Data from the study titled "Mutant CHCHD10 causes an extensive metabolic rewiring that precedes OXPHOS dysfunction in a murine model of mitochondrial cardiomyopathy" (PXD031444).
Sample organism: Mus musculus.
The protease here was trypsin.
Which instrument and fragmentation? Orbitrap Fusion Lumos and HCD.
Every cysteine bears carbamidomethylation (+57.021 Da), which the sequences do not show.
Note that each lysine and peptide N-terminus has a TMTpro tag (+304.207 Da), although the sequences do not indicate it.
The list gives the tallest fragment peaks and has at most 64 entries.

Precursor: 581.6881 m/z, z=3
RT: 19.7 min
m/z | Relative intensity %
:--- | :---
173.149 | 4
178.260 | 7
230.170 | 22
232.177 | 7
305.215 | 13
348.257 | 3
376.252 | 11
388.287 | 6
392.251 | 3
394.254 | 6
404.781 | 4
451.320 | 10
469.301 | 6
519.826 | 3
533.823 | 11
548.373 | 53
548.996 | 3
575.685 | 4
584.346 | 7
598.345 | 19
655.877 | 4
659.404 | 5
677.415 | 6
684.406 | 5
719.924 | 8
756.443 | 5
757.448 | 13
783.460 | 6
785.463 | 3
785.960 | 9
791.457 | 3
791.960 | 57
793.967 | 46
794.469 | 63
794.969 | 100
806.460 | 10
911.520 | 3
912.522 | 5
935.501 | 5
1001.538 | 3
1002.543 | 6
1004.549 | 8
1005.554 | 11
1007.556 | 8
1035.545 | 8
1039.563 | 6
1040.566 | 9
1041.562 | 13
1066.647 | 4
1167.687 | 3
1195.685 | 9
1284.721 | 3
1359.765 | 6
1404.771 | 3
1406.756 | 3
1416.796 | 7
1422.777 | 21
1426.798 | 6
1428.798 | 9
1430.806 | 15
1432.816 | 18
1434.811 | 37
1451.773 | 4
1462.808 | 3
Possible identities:
- AKEEEPK: confident, 99%
Modifications: only the fixed ones
Chemical formula: C59[13C]21H134N12[15N]6O23
Monoisotopic mass: 1742.0396 Da
Error: +1.7 ppm
Bonds covered: 6 of 6
Protein match: MICOS complex subunit Mic27 (Apool, Q78IK4)
Position in protein: 26-32
Protein's organism: Mus musculus
Peptide ends: one end was not made by the enzyme
Peak assignments: 548.373 [y2]; 598.345 [b5++]; 305.215 [cleaved tag]; 533.823 [b4++]; 376.252 [b1]; 806.460 [y4]; 451.320 [y1]; 1195.685 [b5]; 677.415 [y3]; 469.301 [b3++]; 659.404 [y3-H2O]; 935.501 [y5]; 684.406 [y6++]; 575.685 [precursor-H2O+++]; 1066.647 [b4]; 404.781 [b2++]; 348.257 [a1]; 1167.687 [a5]